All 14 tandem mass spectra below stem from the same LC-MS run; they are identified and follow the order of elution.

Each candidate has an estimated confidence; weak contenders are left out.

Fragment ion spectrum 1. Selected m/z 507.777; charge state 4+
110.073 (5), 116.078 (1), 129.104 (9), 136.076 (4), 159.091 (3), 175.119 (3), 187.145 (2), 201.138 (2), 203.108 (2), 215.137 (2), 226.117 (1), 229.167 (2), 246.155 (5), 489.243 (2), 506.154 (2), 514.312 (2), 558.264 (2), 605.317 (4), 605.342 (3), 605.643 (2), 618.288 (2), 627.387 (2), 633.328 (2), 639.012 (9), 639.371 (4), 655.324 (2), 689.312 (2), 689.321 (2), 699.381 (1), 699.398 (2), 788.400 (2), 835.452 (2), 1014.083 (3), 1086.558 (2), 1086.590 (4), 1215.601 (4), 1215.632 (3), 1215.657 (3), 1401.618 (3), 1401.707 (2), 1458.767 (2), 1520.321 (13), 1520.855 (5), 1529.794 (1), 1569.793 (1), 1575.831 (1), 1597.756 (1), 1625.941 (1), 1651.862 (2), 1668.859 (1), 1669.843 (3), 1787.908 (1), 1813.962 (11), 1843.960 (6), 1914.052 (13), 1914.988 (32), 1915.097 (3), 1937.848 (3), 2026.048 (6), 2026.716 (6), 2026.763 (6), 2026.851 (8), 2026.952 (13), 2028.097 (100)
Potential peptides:
1) ITQRKWEAAREAEQRR: 0.99
Cleavages seen: 9 of 15 | Protein match: HLA class I histocompatibility antigen, B alpha chain (HLA-B, P01889) | Protein positions: 166-181 | Residues whose order the peaks leave open: Q3-R4, A8-R10, E11-E13, Q14-R15
Explained peaks:
175.119 → y_1
788.400 → y_6
1086.590 → y_9
1215.632 → y_10
1401.707 → y_11
1529.794 → y_12
1813.962 → y_14
605.317 → y_14^3
1914.988 → y_15
639.012 → y_15^3
215.137 → b_2
627.387 → b_5
1569.793 → b_13
1668.859 → y_13-17
187.145 → a_2
2028.097 → parent
514.312 → int TQRK
159.091 → W immonium

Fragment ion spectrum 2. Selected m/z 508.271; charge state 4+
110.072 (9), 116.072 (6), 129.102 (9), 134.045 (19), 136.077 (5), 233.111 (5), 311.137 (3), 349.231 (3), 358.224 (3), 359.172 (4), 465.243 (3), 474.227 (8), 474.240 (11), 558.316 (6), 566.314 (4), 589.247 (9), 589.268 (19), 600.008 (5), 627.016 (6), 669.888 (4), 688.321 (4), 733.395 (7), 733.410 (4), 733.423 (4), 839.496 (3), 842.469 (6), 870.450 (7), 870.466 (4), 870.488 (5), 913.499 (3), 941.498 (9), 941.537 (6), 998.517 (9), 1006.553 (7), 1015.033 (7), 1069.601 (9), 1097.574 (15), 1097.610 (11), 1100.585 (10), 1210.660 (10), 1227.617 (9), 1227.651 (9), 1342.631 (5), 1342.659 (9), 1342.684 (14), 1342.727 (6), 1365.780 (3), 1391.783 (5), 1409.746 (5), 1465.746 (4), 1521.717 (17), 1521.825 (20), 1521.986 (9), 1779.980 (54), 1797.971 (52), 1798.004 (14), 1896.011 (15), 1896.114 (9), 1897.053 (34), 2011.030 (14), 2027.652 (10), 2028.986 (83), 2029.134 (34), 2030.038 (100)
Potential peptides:
1) RYLKGDHAGVLKASAETVD: 0.90
Cleavages seen: 10 of 18 | Protein match: Fascin (FSCN1, Q16658) | Protein positions: 468-486 | Residues whose order the peaks leave open: R1-D6, A13-E16
Explained peaks:
134.045 → y_1
233.111 → y_2
733.395 → b_6
870.466 → b_7
941.498 → b_8
998.517 → b_9
1097.574 → b_10
1210.660 → b_11
669.888 → b_12^2
566.314 → b_16^3
1797.971 → b_17
1897.053 → b_18
1391.783 → b_13-18
1779.980 → b_17-18
842.469 → a_7
913.499 → a_8
110.072 → H immonium
136.077 → Y immonium

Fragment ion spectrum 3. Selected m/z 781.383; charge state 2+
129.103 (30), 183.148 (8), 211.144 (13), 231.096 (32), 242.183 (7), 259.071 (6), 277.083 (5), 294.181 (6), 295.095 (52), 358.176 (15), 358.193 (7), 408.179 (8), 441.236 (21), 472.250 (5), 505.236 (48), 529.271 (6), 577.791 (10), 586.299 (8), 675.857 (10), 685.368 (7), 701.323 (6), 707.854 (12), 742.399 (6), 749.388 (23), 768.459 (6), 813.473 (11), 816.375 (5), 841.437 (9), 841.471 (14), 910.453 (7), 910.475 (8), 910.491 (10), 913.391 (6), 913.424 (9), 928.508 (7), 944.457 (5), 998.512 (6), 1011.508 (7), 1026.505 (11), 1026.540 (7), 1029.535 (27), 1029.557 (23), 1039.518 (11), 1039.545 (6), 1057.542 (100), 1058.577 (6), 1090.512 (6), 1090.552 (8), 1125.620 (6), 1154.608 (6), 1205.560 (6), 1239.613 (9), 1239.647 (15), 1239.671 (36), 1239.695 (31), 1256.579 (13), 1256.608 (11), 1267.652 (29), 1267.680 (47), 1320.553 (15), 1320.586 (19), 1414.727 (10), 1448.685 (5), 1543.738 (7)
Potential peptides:
1) LKDDGRGVSEPLM(ox)E: 0.99
Cleavages seen: 13 of 13 | Protein match: Lysosomal alpha-mannosidase (MAN2B1, O00754) | Protein positions: 818-831 | Residues whose order the peaks leave open: none
Explained peaks:
295.095 → y_2
408.179 → y_3
505.236 → y_4
1090.512 → y_10
1205.560 → y_11
1320.586 → y_12
1448.685 → y_13
242.183 → b_2
472.250 → b_4
529.271 → b_5
685.368 → b_6
742.399 → b_7
841.437 → b_8
928.508 → b_9
1057.542 → b_10
1154.608 → b_11
577.791 → b_11^2
1267.652 → b_12
1414.727 → b_13
707.854 → b_13^2
277.083 → y_2-18
441.236 → y_4-64
1256.579 → y_12-64
910.475 → b_9-18
1039.518 → b_10-18
1029.535 → a_10
1239.671 → a_12
749.388 → parent-64^2

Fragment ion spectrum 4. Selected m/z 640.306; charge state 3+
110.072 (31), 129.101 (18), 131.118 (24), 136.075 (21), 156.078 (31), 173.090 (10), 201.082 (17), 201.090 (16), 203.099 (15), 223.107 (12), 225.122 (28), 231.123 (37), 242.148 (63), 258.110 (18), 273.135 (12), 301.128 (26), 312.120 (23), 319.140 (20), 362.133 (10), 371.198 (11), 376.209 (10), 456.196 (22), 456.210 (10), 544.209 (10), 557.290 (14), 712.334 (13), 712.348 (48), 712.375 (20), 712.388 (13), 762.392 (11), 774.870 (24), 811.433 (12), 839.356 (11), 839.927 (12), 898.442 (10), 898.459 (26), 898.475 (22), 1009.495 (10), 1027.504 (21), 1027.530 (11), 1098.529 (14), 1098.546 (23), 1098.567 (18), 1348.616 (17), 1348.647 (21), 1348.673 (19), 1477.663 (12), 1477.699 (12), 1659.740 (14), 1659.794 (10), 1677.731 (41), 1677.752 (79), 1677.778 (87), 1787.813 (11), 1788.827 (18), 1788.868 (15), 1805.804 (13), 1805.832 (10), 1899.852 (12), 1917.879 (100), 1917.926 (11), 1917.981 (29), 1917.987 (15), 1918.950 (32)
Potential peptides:
1) IQEAESYAESVGAKHYH: 0.99
Cleavages seen: 13 of 16 | Protein match: Ras-related protein Rab-21 (RAB21, Q9UL25) | Protein positions: 144-160 | Residues whose order the peaks leave open: S6-Y7, G12-K14
Explained peaks:
156.078 → y_1
319.140 → y_2
456.196 → y_3
712.348 → y_6
811.433 → y_7
898.459 → y_8
1027.504 → y_9
1098.529 → y_10
1348.616 → y_12
1477.663 → y_13
774.870 → y_14^2
1677.752 → y_15
1805.804 → y_16
242.148 → b_2
371.198 → b_3
301.128 → y_2-18
1009.495 → y_9-18
1659.740 → y_15-18
1787.813 → y_16-18
225.122 → b_2-17
110.072 → H immonium
136.075 → Y immonium
1788.827 → y_16-18 iso1

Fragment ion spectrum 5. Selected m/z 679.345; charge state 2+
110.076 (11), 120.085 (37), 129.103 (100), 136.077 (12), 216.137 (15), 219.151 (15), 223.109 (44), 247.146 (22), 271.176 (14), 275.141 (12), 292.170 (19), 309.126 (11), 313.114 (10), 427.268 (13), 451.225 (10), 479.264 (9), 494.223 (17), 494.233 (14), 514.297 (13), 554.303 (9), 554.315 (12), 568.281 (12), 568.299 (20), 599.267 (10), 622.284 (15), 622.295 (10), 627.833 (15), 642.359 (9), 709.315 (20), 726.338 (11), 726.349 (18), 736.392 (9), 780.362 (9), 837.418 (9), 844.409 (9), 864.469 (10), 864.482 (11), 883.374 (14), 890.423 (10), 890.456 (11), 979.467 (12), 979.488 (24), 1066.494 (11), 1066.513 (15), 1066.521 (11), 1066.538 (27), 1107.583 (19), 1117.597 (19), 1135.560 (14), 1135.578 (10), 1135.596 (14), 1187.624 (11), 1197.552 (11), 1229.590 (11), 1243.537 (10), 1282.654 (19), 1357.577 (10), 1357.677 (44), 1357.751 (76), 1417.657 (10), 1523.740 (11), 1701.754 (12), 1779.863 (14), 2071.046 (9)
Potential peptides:
1) KYSDGASKAAGVFG: 0.99
Cleavages seen: 9 of 13 | Protein match: CKLF-like MARVEL transmembrane domain-containing protein 3 (CMTM3, Q96MX0) | Protein positions: 123-136 | Residues whose order the peaks leave open: S3-D4, G5-A6, G11-V12
Explained peaks:
223.109 → y_2
736.392 → y_8
864.469 → y_10
1066.513 → y_12
1229.590 → y_13
292.170 → b_2
494.223 → b_4
622.284 → b_6
709.315 → b_7
837.418 → b_8
979.488 → b_10
1135.578 → b_12
568.299 → b_12^2
1282.654 → b_13
275.141 → b_2-17
890.423 → b_9-18
1107.583 → a_12
1357.677 → parent
271.176 → int KAA
136.077 → Y immonium

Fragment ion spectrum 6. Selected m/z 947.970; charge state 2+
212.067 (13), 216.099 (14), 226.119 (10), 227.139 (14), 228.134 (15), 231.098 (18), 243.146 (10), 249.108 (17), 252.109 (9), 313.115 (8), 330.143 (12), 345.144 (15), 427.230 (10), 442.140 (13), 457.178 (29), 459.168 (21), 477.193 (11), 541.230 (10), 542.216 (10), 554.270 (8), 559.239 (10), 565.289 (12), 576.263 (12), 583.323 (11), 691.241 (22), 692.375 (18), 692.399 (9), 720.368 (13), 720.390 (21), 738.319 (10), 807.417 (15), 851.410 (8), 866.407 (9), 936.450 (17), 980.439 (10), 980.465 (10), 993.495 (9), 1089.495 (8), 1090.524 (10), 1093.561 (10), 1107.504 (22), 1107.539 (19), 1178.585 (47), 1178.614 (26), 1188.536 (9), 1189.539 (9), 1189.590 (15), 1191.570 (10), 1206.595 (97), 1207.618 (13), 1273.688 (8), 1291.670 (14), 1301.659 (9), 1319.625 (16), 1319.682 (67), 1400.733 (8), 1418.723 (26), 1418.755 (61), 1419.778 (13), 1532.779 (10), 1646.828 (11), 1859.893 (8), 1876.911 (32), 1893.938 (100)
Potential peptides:
1) (ac)-ALNKNHSEGGGVIVNNTE: 0.99
Cleavages seen: 11 of 17 | Protein match: WW domain-binding protein 2 (WBP2, Q969T9) | Protein positions: 2-19 | Residues whose order the peaks leave open: A1-L2, N3-N5, T17-E18
Explained peaks:
249.108 → y_2
477.193 → y_4
576.263 → y_5
227.139 → b_2
583.323 → b_5
720.368 → b_6
807.417 → b_7
936.450 → b_8
1107.504 → b_11
554.270 → b_11^2
1206.595 → b_12
1319.682 → b_13
1418.723 → b_14
1532.779 → b_15
1646.828 → b_16
231.098 → y_2-18
345.144 → y_3-18
559.239 → y_5-17
1089.495 → b_11-18
1189.539 → b_12-17
1301.659 → b_13-18
1400.733 → b_14-18
1178.585 → a_12
1291.670 → a_13
330.143 → int NNT

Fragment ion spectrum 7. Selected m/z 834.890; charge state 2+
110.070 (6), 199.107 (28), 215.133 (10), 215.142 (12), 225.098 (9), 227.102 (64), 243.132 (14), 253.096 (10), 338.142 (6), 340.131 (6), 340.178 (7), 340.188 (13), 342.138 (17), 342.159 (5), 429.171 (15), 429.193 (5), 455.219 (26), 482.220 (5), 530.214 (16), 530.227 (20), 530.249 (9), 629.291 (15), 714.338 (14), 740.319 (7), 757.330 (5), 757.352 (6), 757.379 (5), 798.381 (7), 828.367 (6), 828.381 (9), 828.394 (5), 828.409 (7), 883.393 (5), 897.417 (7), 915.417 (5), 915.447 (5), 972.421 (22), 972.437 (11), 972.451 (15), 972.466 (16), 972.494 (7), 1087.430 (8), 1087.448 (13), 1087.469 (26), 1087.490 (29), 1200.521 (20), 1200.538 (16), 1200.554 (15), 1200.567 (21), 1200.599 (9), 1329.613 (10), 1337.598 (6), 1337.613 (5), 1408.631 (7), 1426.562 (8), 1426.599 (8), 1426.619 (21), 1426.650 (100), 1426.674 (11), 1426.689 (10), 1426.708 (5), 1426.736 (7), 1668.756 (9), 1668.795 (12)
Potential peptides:
1) IEPELDGSAQVTSHDA: 0.99
Cleavages seen: 12 of 15 | Protein match: Glucose-6-phosphate isomerase (GPI, P06744) | Protein positions: 525-540 | Residues whose order the peaks leave open: I1-E2, H14-A16
Explained peaks:
342.138 → y_3
429.171 → y_4
530.227 → y_5
629.291 → y_6
757.352 → y_7
828.381 → y_8
915.417 → y_9
972.437 → y_10
1087.469 → y_11
1200.554 → y_12
1329.613 → y_13
1426.650 → y_14
243.132 → b_2
340.188 → b_3
740.319 → y_7-17
897.417 → y_9-18
1408.631 → y_14-18
215.142 → a_2
110.070 → H immonium

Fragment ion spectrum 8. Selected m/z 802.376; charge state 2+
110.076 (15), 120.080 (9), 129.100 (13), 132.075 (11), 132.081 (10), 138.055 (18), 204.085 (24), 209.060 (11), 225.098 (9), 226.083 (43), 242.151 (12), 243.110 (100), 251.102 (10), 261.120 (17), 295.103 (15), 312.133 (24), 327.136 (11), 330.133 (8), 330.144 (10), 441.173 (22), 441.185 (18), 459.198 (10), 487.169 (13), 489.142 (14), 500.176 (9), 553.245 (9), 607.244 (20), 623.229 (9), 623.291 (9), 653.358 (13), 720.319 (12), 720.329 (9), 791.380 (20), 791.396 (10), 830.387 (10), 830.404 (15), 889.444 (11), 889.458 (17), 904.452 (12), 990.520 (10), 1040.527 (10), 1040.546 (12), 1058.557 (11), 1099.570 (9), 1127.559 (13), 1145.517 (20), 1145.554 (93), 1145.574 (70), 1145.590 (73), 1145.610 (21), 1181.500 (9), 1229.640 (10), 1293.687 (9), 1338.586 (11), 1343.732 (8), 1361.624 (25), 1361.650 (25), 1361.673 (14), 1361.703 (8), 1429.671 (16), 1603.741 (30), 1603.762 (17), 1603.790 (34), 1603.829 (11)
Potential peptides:
1) NQSEPGSIALNSYHS: 0.99
Cleavages seen: 8 of 14 | Protein match: Interferon gamma receptor 1 (IFNGR1, P15260) | Protein positions: 385-399 | Residues whose order the peaks leave open: N1-Q2, P5-S7, N11-Y13, H14-S15
Explained peaks:
607.244 → y_5
720.329 → y_6
791.380 → y_7
904.452 → y_8
1145.554 → y_11
243.110 → b_2
330.144 → b_3
1361.624 → b_13
1127.559 → y_11-18
225.098 → b_2-18
226.083 → b_2-17
312.133 → b_3-18
441.173 → b_4-18
1603.741 → parent

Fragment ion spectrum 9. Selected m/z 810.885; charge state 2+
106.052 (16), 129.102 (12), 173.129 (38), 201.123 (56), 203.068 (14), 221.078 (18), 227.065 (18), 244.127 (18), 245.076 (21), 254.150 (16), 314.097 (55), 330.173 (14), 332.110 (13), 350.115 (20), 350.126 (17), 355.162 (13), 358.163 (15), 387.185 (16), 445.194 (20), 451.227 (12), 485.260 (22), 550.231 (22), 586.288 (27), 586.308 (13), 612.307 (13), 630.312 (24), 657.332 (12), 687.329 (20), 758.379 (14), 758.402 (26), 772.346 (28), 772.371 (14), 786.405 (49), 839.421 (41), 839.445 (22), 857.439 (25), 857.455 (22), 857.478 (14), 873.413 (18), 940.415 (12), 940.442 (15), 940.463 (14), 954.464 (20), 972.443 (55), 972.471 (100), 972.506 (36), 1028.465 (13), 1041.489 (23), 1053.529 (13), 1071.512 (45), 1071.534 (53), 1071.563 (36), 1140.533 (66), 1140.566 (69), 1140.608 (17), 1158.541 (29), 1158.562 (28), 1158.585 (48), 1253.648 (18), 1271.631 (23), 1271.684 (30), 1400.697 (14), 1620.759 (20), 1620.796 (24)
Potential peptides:
1) VTADKDGVADVSIEDS: 0.99
Cleavages seen: 11 of 15 | Protein match: Superoxide dismutase [Cu-Zn] (SOD1, P00441) | Protein positions: 88-103 | Residues whose order the peaks leave open: V1-T2, A3-D4, K5-D6, D15-S16
Explained peaks:
221.078 → y_2
350.115 → y_3
550.231 → y_5
201.123 → b_2
387.185 → b_4
630.312 → b_6
687.329 → b_7
786.405 → b_8
857.439 → b_9
972.471 → b_10
1071.534 → b_11
1158.562 → b_12
1271.631 → b_13
1400.697 → b_14
203.068 → y_2-18
332.110 → y_3-18
445.194 → y_4-18
254.150 → b_3-18
612.307 → b_6-18
839.421 → b_9-18
954.464 → b_10-18
1053.529 → b_11-18
1140.566 → b_12-18
1253.648 → b_13-18
173.129 → a_2
758.402 → a_8
1620.759 → parent
227.065 → int ED-18
244.127 → int DK
245.076 → int ED
358.163 → int IED

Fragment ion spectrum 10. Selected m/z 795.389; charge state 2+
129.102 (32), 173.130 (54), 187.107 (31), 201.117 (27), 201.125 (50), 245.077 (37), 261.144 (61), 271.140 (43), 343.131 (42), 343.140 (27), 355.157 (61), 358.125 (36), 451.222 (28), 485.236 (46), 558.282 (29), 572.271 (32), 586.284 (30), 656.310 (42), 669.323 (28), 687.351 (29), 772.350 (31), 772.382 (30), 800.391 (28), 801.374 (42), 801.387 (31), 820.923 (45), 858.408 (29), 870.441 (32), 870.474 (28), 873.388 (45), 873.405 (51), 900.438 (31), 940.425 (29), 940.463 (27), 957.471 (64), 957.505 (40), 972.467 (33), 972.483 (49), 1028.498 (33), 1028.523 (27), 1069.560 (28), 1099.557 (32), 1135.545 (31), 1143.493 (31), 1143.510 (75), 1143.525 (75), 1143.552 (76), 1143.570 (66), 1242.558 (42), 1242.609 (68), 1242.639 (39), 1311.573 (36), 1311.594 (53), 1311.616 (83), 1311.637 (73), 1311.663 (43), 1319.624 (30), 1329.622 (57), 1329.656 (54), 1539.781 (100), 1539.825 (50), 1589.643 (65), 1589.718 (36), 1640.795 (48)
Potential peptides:
1) GNVTADKDGVADVSIE: 0.99
Cleavages seen: 8 of 15 | Protein match: Superoxide dismutase [Cu-Zn] (SOD1, P00441) | Protein positions: 86-101 | Residues whose order the peaks leave open: G1-V3, T4-D8, I15-E16
Explained peaks:
261.144 → y_2
1319.624 → y_13
271.140 → b_3
801.374 → b_8
858.408 → b_9
957.471 → b_10
1028.498 → b_11
1143.525 → b_12
572.271 → b_12^2
1242.609 → b_13
1329.622 → b_14
355.157 → b_4-17
669.323 → b_7-17
940.425 → b_10-17
1311.616 → b_14-18
656.310 → b_14-18^2

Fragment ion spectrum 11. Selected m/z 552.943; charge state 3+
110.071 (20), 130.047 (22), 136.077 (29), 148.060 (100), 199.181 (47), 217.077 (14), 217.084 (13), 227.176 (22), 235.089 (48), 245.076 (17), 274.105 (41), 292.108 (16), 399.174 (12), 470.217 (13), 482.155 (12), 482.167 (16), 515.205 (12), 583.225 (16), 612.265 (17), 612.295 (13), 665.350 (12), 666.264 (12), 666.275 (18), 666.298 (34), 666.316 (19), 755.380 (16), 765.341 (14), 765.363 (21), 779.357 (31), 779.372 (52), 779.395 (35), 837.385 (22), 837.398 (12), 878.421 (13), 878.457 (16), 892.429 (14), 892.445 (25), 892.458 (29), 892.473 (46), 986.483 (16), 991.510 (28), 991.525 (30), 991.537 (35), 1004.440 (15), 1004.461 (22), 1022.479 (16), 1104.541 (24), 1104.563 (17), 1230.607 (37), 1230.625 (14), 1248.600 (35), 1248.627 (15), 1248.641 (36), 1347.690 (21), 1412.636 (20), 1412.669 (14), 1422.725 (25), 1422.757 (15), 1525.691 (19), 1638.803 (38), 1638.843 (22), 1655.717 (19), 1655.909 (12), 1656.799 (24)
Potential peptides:
1) IIDDNHAIVSTSVGSE: 0.90
Cleavages seen: 6 of 15 | Protein match: 26S proteasome regulatory subunit 4 (PSMC1, P62191) | Protein positions: 115-130 | Residues whose order the peaks leave open: D3-A7, S10-G14
Explained peaks:
148.060 → y_1
235.089 → y_2
666.298 → y_7
765.363 → y_8
878.457 → y_9
227.176 → b_2
779.372 → b_7
892.458 → b_8
991.525 → b_9
1422.725 → b_14
755.380 → b_15^2
217.084 → y_2-18
274.105 → y_3-18
1412.636 → y_14-18
1525.691 → y_15-18
1248.627 → b_12-18
1347.690 → b_13-18
199.181 → a_2
482.167 → int DDNH
110.071 → H immonium

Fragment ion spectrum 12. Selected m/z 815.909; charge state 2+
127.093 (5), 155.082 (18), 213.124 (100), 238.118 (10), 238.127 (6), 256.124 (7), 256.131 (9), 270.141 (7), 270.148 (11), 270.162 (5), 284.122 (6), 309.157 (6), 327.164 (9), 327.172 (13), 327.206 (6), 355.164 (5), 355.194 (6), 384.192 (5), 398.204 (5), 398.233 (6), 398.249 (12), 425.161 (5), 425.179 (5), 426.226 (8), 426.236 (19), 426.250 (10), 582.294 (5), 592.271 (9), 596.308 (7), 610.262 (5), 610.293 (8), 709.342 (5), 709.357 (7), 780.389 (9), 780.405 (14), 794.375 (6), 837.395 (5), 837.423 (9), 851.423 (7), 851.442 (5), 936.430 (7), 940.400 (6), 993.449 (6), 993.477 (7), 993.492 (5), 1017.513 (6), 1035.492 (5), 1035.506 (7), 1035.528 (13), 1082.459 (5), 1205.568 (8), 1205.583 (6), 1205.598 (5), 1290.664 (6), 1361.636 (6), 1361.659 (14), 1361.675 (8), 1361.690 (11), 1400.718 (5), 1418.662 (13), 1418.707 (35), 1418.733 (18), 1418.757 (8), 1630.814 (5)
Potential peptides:
1) APSAVPDAAGPTPSAAGPP: 0.99
Cleavages seen: 10 of 18 | Protein match: Alpha-2-HS-glycoprotein (AHSG, P12763) | Protein positions: 269-287 | Residues whose order the peaks leave open: A1-S3, P6-D7, P11-T12, P13-A16
Explained peaks:
213.124 → y_2
270.148 → y_3
596.308 → y_7
851.423 → y_10
993.492 → y_12
1205.583 → y_14
256.131 → b_3
327.164 → b_4
426.236 → b_5
709.357 → b_8
780.389 → b_9
837.423 → b_10
1035.506 → b_12
1361.675 → b_16
1418.707 → b_17
238.118 → b_3-18
309.157 → b_4-18
1017.513 → b_12-18
1630.814 → parent
155.082 → int GP
355.164 → int PDAA
384.192 → int PSAAG

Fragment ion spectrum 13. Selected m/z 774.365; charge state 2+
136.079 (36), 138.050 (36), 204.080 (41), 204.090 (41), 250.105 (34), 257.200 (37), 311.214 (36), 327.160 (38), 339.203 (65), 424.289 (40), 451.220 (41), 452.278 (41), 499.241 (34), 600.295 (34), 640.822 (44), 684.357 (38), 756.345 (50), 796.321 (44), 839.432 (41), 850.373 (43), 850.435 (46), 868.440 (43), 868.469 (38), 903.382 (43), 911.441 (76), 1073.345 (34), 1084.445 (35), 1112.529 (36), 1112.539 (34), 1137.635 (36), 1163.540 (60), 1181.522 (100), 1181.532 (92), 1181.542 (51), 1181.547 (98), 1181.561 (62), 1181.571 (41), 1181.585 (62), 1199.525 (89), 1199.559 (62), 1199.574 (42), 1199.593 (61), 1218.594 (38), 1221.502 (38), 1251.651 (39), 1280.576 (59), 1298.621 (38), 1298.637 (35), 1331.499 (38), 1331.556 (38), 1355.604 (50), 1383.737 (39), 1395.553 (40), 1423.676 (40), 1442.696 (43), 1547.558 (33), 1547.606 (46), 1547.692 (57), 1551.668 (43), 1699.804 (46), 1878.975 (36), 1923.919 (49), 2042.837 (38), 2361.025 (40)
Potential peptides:
1) LPGALGSGGSAEDSVGSS: 0.90
Cleavages seen: 8 of 17 | Protein match: Protein tyrosine phosphatase receptor type C-associated protein (PTPRCAP, Q14761) | Protein positions: 15-32 | Residues whose order the peaks leave open: L1-G3, G6-A11, E12-D13, G16-S17
Explained peaks:
250.105 → y_3
1280.576 → y_15
339.203 → b_4
452.278 → b_5
868.440 → b_11
1112.529 → b_13
1199.559 → b_14
1298.621 → b_15
1442.696 → b_17
850.435 → b_11-18
1181.542 → b_14-18

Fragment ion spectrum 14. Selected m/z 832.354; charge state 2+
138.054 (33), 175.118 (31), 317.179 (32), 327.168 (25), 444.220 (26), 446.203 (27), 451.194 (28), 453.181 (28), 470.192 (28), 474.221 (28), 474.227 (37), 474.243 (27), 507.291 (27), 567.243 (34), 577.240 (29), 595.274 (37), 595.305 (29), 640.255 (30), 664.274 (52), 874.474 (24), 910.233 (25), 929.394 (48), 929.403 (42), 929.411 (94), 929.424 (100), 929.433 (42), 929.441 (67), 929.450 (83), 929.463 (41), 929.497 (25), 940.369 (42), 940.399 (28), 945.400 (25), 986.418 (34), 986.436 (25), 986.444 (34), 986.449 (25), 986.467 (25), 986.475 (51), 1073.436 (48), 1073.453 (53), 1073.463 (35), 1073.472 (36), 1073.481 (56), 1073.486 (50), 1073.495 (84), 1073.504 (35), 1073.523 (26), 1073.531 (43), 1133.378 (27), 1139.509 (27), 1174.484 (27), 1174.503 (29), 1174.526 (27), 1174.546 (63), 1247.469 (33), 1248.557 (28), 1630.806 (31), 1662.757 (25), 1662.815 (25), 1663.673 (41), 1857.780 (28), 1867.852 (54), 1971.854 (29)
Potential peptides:
1) TSDWTSGPPASCPSDR: 0.99
Cleavages seen: 9 of 15 | Protein match: Leukocyte surface antigen CD53 (CD53, P19397) | Protein positions: 150-165 | Residues whose order the peaks leave open: T1-W4, P13-D15
Explained peaks:
175.118 → y_1
474.227 → y_4
577.240 → y_5
664.274 → y_6
929.411 → y_9
986.436 → y_10
1073.472 → y_11
1174.526 → y_12
929.403 → b_9

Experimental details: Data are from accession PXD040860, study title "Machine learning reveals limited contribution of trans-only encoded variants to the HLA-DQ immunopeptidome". Sample origin: Homo sapiens. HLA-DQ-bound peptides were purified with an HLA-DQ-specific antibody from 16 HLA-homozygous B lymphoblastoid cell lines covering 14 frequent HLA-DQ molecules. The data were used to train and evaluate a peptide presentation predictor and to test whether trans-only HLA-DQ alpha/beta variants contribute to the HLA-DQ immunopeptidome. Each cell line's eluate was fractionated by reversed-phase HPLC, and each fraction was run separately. Sample details: run type: fraction series; strain: IHW09090; material: HLA-homozygous B lymphoblastoid cells; medium: RPMI with 15% fetal bovine serum and sodium pyruvate; extract: HLA-DQ-bound peptides (SPVL3 antibody affinity eluate); fraction: RP-HPLC fraction 18. The samples were not digested with a protease. Instrument = TripleTOF 5600.